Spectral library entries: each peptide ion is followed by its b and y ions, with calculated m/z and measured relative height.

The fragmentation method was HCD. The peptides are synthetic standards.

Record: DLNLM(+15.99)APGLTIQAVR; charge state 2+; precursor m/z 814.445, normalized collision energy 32
175.119 11 (y1), 229.118 11 (b2), 343.161 29 (b3), 345.224 4 (y3), 456.245 13 (b4), 473.283 4 (y4),
477.790 8 (y9++), 586.367 4 (y5), 603.281 5 (b5), 674.318 5 (b6), 687.415 6 (y6), 800.499 2 (y7),
857.520 5 (y8), 954.573 100 (y9), 1025.610 43 (y10), 1172.646 13 (y11), 1285.730 4 (y12)

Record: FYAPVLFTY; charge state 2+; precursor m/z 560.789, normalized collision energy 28
182.081 100 (y1), 283.129 98 (y2), 311.139 37 (b2), 382.176 19 (b3), 430.197 11 (y3), 578.297 19 (b5),
691.381 60 (b6), 739.403 11 (y6), 810.440 14 (y7), 838.450 30 (b7), 939.497 6 (b8)

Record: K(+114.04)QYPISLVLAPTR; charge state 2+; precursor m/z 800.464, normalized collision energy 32
175.119 3 (y1), 371.204 13 (b2), 373.219 13 (y3), 444.257 9 (y4), 534.267 34 (b3), 557.341 7 (y5),
615.366 2 (y11++), 656.409 7 (y6), 744.404 3 (b5), 769.493 5 (y7), 856.525 15 (y8), 969.609 5 (y9),
1043.588 1 (b8), 1066.662 100 (y10), 1156.672 1 (b9), 1227.710 3 (b10), 1229.725 59 (y11), 1357.784 7 (y12)